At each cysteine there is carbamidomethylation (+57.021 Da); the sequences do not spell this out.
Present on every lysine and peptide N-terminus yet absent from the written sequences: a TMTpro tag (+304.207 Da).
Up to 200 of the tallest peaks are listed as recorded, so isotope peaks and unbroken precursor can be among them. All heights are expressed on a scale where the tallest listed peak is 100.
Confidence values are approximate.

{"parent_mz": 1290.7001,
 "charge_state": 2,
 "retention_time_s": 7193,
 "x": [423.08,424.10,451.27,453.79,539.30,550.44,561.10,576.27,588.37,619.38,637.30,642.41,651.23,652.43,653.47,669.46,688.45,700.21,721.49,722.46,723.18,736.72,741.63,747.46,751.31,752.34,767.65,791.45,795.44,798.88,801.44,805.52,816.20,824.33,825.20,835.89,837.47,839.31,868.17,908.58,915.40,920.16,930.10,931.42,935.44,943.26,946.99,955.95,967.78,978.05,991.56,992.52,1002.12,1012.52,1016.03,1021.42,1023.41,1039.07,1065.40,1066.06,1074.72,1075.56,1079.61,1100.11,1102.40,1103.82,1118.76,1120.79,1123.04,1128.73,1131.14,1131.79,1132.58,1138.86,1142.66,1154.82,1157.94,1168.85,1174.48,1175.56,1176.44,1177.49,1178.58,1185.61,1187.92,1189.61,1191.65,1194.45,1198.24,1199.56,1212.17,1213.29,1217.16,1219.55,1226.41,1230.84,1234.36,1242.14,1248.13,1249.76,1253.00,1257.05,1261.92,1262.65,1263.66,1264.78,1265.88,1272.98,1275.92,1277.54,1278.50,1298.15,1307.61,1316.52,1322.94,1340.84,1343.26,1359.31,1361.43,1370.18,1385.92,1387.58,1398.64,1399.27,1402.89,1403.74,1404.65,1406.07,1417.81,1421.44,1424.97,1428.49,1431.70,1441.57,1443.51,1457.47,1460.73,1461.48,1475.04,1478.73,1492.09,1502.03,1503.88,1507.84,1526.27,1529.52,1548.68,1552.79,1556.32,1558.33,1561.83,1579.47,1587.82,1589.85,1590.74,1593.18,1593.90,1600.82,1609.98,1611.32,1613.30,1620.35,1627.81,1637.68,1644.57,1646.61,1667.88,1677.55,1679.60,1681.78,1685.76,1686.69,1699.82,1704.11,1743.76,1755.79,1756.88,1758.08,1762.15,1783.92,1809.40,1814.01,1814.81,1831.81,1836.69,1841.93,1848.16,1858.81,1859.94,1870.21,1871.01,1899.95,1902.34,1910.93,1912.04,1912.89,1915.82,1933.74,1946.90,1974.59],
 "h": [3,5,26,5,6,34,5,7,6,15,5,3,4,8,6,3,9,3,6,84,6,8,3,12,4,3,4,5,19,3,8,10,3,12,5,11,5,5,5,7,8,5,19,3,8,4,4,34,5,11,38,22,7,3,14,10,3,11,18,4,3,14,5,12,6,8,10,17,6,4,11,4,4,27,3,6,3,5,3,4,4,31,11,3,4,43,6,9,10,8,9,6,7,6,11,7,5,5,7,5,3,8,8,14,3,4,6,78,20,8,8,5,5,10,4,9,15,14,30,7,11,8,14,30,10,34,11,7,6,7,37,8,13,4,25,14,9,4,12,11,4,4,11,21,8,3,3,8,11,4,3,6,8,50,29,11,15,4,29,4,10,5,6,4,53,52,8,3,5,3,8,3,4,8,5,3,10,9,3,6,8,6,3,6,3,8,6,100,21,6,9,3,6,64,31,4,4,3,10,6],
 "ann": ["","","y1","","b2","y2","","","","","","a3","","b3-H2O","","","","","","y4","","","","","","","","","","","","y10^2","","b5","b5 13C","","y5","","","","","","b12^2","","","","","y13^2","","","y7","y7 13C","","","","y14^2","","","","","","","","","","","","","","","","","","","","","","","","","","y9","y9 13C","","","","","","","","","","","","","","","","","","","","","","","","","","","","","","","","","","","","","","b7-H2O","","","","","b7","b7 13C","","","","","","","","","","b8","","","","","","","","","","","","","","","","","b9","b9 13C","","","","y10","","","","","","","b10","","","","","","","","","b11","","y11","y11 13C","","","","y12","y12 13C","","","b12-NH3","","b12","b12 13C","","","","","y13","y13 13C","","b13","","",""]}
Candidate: FSMPGFKGEGPDGDVK
Confidence in the match: confident, 99%
Error: -0.7 ppm; Share of listed intensity explained: 38%; Bonds covered: 14 of 15; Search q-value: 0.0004; Species: Homo sapiens; Stretches of unproven order: F1-S2

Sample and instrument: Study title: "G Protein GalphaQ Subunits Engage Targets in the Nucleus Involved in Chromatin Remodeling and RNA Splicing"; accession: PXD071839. Derived from Homo sapiens. Conditions of this sample: strain: HEK293A; material: cells; extract: streptavidin pulldown of biotinylated proteins; multiplexed conditions: Galphaq(Q209L)-TurboID, Galphaq(wild type)-TurboID, TurboID-CaaX control. Peptides were generated by digestion with trypsin. Instrument: Orbitrap Fusion, CID. Fragment tolerance: 0.5 m/z.